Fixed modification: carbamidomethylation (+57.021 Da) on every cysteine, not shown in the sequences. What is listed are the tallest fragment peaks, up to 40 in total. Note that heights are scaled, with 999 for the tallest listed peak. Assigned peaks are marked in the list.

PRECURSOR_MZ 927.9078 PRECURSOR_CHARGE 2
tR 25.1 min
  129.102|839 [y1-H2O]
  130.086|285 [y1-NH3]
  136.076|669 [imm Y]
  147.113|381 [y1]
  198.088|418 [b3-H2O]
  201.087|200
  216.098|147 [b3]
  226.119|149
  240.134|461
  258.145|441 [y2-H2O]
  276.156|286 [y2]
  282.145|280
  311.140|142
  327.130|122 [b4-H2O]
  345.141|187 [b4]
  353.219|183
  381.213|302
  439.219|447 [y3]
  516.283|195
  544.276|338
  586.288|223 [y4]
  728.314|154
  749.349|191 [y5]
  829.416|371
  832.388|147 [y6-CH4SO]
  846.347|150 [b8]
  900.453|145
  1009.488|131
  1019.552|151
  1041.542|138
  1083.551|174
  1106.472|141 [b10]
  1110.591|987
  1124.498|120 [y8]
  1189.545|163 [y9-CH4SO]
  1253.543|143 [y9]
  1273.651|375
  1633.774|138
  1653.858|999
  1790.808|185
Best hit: GSAEEKEDLM[Oxidation]YFYEK
How sure: confident
Next best: none
PTMs: oxidation on M10 | Chemical formula: C82H119N17O30S | Calculated monoisotopic mass: 1853.8029 Da | Precursor mass error: -1.0 ppm | Share of listed intensity explained: 47% | Protein: DnaJ protein, putative (PF3D7_1473200, Q8IKA6) | Protein positions: 289-303

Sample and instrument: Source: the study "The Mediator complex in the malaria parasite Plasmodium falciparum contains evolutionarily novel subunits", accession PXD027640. Sample: Plasmodium falciparum 3D7. The sample: strain: 3D7; genotype: PfMed31 HA-tagged; treatment: bait: PfMed31-HA. Proteolytic enzyme: trypsin. The data come from Q Exactive.